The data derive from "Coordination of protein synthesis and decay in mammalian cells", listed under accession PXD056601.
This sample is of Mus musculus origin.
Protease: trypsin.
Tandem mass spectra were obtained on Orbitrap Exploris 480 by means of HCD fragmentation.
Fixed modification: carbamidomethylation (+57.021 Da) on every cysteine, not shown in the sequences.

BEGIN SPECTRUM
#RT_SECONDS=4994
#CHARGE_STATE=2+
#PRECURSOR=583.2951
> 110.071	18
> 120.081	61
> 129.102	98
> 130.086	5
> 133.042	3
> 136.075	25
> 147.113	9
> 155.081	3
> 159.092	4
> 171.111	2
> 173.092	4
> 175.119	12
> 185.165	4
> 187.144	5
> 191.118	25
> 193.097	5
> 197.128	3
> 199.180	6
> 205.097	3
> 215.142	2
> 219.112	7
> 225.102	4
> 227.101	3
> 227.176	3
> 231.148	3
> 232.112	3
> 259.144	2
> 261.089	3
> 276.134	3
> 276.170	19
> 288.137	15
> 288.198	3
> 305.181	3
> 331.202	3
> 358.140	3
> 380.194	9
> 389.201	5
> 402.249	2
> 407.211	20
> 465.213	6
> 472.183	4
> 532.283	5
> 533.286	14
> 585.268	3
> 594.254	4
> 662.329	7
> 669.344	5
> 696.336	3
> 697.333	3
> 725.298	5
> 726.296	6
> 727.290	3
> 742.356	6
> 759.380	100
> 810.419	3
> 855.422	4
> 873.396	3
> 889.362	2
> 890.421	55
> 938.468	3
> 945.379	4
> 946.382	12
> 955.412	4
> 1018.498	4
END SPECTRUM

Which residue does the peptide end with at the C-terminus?
R, that is, arginine.

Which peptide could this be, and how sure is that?
FKMPEMNIR
Match probability: 0.99

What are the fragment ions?
- 120.081: imm. F
- 175.119: y1
- 227.101: PE internal
- 259.144: b2-NH3
- 261.089: EM internal
- 276.170: b2
- 358.140: MPE internal
- 380.194: y6^2
- 389.201: b3-H2O
- 402.249: y3
- 407.211: b3
- 472.183: PEMN internal
- 533.286: y4
- 585.268: PEMNI internal
- 662.329: y5
- 742.356: y6-NH3
- 759.380: y6
- 873.396: y7-NH3
- 890.421: y7